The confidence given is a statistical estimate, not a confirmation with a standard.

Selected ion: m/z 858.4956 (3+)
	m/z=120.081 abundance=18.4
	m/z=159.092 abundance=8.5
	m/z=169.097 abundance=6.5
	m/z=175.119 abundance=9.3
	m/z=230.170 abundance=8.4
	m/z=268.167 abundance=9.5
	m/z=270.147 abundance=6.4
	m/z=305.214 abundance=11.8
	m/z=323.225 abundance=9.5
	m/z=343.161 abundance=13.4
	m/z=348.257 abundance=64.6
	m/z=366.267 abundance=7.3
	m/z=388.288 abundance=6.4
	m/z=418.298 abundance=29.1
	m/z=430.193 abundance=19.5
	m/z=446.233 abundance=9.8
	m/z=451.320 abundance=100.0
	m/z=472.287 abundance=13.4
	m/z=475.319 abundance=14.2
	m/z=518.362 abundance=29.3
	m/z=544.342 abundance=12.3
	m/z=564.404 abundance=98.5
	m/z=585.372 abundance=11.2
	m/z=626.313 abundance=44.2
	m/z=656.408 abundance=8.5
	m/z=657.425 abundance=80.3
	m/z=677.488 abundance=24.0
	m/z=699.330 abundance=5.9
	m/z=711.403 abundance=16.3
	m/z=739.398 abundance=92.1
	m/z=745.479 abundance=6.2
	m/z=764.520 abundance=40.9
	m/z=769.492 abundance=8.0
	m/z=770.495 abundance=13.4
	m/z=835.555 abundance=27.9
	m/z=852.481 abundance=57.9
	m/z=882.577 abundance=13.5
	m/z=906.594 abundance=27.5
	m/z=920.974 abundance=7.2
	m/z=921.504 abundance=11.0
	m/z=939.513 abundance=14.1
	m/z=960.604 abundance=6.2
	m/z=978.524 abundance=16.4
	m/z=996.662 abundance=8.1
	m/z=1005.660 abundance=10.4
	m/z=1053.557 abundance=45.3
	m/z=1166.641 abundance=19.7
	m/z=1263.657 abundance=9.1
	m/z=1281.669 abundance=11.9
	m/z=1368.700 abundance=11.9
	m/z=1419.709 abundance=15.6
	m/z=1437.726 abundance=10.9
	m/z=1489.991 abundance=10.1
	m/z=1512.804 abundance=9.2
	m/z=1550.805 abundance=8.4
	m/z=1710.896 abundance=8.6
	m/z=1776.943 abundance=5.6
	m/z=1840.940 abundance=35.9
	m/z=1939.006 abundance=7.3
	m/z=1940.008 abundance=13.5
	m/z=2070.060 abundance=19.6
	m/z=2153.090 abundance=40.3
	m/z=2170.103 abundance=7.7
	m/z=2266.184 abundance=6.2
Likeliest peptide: [TMTpro]-IGC[Trioxidation]LLSGGLDSSLVAASLLK[TMTpro], high, 90%
PTMs: a TMTpro tag on the N-terminus, trioxidation on C3 and a TMTpro tag on K20; Elemental formula: C100[13C]14H199N23[15N]4O36S; Monoisotopic mass: 2572.4643 Da; Mass error: +0.3 ppm; Share of listed intensity explained: 57%; Bonds covered: 17 of 19; Protein: Asparagine synthetase [glutamine-hydrolyzing] (Asns, P49088); Measured neutral mass: 2572.465 Da; Order not shown by the fragments: S12-L13
Annotation: tag ion 305.214, int(GGLD) 343.161, b1 418.298, y1 451.320, b2 475.319, y2 564.404, b3 626.313, y3 677.488, a4 711.403, b4 739.398, y4 764.520, y5 835.555, b5 852.481, y6 906.594, b6-H2O 921.504, b6 939.513, b7-H2O 978.524, y7 1005.660, b8 1053.557, b9 1166.641, b10-H2O 1263.657, b10 1281.669, b11 1368.700, b12-H2O 1437.726, b13-H2O 1550.805

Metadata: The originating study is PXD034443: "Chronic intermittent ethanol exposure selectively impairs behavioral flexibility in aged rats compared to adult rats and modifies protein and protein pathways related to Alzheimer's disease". The biological material was derived from Rattus norvegicus. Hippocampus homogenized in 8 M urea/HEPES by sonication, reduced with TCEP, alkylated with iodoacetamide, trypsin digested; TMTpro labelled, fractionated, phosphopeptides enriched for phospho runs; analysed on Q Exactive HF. Conditions of this sample: material: hippocampus; time: aged (70 weeks old at start); tmt mix: ethanol gavage and water gavage rats; fraction: 19. Enzyme used for proteolysis: trypsin. Source instrument: Q Exactive HF.